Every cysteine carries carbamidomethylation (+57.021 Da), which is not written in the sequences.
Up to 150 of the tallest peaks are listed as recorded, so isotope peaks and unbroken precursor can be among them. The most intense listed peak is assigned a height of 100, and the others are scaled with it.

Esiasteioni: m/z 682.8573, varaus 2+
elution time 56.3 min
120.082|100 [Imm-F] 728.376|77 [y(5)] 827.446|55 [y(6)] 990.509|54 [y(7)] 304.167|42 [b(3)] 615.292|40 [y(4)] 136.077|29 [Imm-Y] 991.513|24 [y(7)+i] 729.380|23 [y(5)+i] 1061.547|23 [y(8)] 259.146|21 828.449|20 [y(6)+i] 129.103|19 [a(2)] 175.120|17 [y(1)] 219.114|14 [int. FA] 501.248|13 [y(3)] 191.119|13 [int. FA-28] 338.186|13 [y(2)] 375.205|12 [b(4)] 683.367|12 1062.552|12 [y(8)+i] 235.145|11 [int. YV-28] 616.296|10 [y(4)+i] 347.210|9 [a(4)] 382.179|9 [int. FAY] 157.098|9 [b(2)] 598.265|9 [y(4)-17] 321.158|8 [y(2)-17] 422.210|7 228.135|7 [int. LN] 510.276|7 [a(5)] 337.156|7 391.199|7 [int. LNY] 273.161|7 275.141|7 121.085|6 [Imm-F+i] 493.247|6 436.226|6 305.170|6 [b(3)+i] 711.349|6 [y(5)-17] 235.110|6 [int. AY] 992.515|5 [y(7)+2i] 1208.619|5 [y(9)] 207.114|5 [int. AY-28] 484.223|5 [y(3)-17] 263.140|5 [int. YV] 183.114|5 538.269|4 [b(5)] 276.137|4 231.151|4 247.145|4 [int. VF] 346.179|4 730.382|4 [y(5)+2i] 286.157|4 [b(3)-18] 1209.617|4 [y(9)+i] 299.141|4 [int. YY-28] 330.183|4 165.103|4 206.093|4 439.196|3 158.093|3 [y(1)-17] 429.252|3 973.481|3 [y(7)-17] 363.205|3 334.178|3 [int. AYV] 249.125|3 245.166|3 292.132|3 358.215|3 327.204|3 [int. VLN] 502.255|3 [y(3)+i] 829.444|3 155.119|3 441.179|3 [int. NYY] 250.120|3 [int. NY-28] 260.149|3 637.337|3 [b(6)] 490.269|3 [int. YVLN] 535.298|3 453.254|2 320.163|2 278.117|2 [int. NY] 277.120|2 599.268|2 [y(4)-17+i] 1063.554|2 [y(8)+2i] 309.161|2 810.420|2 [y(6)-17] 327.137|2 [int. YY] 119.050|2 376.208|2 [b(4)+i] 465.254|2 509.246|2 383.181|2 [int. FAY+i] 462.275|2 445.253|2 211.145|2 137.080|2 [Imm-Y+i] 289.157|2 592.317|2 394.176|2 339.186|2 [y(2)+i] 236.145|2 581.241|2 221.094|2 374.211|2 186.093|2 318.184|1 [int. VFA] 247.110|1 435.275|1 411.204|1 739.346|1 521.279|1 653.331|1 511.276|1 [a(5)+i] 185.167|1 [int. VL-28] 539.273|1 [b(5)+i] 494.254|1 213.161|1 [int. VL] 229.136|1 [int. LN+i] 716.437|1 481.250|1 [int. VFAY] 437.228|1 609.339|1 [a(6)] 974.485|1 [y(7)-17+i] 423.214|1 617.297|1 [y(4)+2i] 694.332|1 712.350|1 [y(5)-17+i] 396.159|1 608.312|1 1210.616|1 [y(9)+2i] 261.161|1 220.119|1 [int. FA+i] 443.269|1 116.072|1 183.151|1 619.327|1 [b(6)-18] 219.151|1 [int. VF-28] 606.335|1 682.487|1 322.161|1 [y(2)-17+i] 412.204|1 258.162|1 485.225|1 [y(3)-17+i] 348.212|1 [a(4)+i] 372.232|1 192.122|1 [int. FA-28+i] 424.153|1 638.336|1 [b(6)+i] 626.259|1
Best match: GVFAYVLNYYR (99%)
Modified residues: none; Chemical formula: C67H93N15O16; Precursor mass error: +5.5 ppm; Share of listed intensity explained: 81%; Bonds covered: 9 of 10; Observed mass: 1363.700 Da

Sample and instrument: Material from Homo sapiens was analysed. Precursor fragmentation: HCD.